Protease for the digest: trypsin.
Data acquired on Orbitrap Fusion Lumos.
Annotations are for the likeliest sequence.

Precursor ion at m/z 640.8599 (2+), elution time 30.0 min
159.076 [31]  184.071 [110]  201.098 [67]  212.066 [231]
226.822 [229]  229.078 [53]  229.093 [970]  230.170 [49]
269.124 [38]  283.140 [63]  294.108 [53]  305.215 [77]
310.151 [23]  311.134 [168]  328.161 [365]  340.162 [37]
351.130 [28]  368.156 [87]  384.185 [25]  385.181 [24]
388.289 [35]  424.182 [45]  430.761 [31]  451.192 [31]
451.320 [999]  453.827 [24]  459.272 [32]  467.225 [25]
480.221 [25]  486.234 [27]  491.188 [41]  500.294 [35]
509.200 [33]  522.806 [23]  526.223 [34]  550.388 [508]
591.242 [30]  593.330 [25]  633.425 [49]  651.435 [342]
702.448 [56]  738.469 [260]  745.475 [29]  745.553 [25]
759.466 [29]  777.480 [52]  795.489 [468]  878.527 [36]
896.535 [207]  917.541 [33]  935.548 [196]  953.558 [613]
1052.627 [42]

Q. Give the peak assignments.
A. 451.320 (y1), 229.093 (b2), 953.558 (y7), 550.388 (y2), 795.489 (y5), 328.161 (b3), 651.435 (y3), 738.469 (y4), 212.066 (b2-NH3), 896.535 (y6), 935.548 (y7-H2O), 311.134 (b3-NH3), 368.156 (b4-NH3), 305.215 (cleaved tag), 201.098 (a2), 777.480 (y5-H2O), 633.425 (y3-H2O), 1052.627 (y8), 878.527 (y6-H2O), 526.223 (b6-NH3), 159.076 (internal GT), 486.234 (b5), 385.181 (b4), 310.151 (b3-H2O)

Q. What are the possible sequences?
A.
1. NNVGTGSTVK(tmtpro) (confidence 0.99)

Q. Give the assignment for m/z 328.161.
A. The ion at m/z 328.161 is b3, corresponding to the first 3 residues (NNV), charge 1+.